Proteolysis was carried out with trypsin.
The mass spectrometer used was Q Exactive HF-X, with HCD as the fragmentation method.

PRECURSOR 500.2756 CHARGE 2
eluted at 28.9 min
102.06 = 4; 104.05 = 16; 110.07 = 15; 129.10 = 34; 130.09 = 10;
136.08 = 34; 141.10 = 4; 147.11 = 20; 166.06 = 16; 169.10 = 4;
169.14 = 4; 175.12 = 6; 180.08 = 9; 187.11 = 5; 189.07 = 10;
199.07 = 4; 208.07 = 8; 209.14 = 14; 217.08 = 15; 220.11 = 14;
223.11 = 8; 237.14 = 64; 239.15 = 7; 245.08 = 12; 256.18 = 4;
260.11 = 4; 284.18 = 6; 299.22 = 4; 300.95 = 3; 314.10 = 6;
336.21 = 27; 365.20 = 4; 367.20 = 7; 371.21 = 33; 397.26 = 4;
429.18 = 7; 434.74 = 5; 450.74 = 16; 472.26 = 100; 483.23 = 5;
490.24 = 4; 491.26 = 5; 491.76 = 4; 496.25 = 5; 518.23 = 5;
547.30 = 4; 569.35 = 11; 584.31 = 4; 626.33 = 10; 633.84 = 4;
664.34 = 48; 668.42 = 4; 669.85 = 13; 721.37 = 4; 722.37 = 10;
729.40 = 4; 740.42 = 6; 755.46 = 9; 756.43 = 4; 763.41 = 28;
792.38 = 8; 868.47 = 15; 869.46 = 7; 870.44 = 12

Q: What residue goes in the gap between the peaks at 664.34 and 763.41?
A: They sit 99.07 apart, and that matches valine (V) (residue mass 99.07).

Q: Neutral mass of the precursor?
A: It is 998.537 Da, since (m/z − 1.00728) × 2 gives that value.

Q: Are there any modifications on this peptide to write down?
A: No.

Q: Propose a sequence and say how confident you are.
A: VHVPAEGYK, 99%

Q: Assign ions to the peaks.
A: 147.11 y1, 367.20 y3, 496.25 y4, 664.34 y6, 763.41 y7, 450.74 y8^2+, 237.14 b2, 336.21 b3, 129.10 y1-18, 130.09 y1-17, 209.14 a2, 491.76 precursor-17^2+, 518.23 internal PAEGY, 102.06 imm(E), 110.07 imm(H), 136.08 imm(Y)

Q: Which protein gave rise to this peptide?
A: ClbS/DfsB family four-helix bundle protein (C122C_0904, A0A9Q3SY35, Leuconostoc gasicomitatum), residues 71 to 79.

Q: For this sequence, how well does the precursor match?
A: Using the theoretical m/z of 500.2665, one obtains an error of +18.1 ppm.

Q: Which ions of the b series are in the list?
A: b2 and b3.

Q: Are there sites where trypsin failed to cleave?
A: Missed sites: 0.